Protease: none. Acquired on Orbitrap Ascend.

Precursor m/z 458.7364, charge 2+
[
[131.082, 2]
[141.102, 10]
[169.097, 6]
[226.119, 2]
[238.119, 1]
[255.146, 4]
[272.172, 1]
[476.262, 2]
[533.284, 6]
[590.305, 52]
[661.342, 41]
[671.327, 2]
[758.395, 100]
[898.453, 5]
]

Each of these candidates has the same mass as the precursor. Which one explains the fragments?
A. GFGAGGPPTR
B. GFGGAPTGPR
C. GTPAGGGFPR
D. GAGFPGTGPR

(C)

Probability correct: 0.99
Ions assigned:
  758.395 y8
  590.305 y6
  661.342 y7
  141.102 internal PA-28
  169.097 internal PA
  533.284 y5
  255.146 y2-17
  476.262 y4
  131.082 a2
  226.119 internal PAG
  272.172 y2
  238.119 b3-18